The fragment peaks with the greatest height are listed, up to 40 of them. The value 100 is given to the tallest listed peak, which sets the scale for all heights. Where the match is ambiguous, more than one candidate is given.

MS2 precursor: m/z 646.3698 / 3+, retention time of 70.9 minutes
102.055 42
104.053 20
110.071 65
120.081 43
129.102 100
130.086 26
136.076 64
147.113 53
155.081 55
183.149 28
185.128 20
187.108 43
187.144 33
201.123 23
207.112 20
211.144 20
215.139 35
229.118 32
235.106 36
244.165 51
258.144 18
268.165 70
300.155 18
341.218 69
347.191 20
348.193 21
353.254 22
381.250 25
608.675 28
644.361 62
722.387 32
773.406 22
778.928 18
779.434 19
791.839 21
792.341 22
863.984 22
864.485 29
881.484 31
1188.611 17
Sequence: IPGLLAALDATKEPSIAEK
Confidence: very high, 99%
Competing matches: nothing close
Mods: none; Formula: C87H149N21O28; Calculated monoisotopic mass: 1936.0881 Da; Precursor error: -0.3 ppm; Matched intensity: 50%; Residues whose order the peaks leave open: A6-L8, D9-K12, P14-I16, A17-E18
Matched peaks: 147.11 -> y1, 347.19 -> y3, 644.36 -> y6, 773.41 -> y7, 1188.61 -> y11, 722.39 -> y14++, 778.93 -> y15++, 863.98 -> y17++, 608.68 -> y18+++, 211.14 -> b2, 268.17 -> b3, 381.25 -> b4, 129.10 -> y1-H2O, 130.09 -> y1-NH3, 258.14 -> y2-H2O, 183.15 -> a2, 353.25 -> a4, 300.16 -> int ALD, 102.06 -> imm(E), 779.43 -> y15++ M+1, 864.49 -> y17++ M+1

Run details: Species: Drosophila melanogaster. Digestion was done with trypsin. Spectra from Q Exactive, fragmentation method HCD.